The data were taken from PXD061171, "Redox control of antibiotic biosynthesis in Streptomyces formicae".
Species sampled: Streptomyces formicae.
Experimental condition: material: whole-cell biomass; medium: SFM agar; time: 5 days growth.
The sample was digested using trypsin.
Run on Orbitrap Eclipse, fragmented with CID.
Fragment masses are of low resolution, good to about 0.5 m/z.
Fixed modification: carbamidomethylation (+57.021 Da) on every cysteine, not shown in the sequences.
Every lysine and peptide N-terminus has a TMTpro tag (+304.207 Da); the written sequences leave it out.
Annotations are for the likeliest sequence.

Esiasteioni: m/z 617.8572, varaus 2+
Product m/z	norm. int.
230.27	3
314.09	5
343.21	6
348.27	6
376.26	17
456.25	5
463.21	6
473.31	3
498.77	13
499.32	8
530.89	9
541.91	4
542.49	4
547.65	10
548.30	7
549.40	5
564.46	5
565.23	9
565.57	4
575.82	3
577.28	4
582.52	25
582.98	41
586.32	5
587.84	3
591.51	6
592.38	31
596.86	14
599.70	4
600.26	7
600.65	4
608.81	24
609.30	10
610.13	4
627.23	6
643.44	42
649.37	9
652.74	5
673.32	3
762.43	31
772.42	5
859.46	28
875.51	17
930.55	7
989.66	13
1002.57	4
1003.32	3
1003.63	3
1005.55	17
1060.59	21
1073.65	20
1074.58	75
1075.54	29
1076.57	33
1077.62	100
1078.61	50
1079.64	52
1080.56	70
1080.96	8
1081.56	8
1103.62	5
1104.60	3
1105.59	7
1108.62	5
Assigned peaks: y6 at 643.44, b3 at 592.38, b5 at 762.43, y8 at 859.46, prec-H2O²⁺ at 608.81, b8 at 1060.59, b6 at 875.51, b1 at 376.26, b7 at 989.66, b4 at 649.37, a1 at 348.27, y3-NH3 at 343.21, b2 at 463.21, y7 at 772.42, y4-NH3 at 456.25, y5 at 586.32, a3 at 564.46, y4 at 473.31
Possible peptides:
  ASEGLLNAR (near certain)
Molecular formula: C46[13C]7H92N14[15N]2O17; Theoretical neutral mass: 1233.7002 Da; Intensity explained: 28%; Species: Streptomyces formicae; Observed mass: 1233.700 Da